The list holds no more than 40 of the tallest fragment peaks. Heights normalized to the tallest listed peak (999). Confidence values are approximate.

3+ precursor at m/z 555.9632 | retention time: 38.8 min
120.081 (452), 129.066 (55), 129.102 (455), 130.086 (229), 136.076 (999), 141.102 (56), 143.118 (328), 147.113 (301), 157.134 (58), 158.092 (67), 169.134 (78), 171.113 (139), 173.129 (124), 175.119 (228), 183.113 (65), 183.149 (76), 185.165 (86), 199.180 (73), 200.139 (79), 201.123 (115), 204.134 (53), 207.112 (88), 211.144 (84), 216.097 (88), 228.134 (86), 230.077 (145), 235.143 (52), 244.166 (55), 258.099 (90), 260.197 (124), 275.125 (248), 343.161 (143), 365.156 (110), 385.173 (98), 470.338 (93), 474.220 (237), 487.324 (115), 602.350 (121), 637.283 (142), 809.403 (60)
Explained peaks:
147.113,y(1)+
260.197,y(2)+
487.324,y(4)+
244.166,y(4)++
602.350,y(5)+
275.125,b(2)+
474.220,b(4)+
637.283,b(5)+
129.102,y(1)-H2O+
130.086,y(1)-NH3+
385.173,b(3)-H2O+
173.129,internal-VT-CO
183.113,internal-VT-H2O
200.139,internal-NL-CO
201.123,internal-VT
216.097,internal-TN
228.134,internal-NL
230.077,internal-N(+0.98)N
343.161,internal-NLN(+0.98)
136.076,Imm-Y
Top hit: HHQAYVTNLN(+0.98)NLIK
Confidence in the match: 0.95
Monoisotopic mass: 1664.8635 Da
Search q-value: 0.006
Precursor neutral mass: 1664.868 Da
Order taken from the database: Q3-A4, V6-L9, N11-L12

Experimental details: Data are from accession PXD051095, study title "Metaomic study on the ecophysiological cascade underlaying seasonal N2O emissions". The sample: organism: wastewater treatment plant microbial community; extract: total protein, tryptic peptides. For digestion, trypsin was used. Measured on Q Exactive Plus (HCD).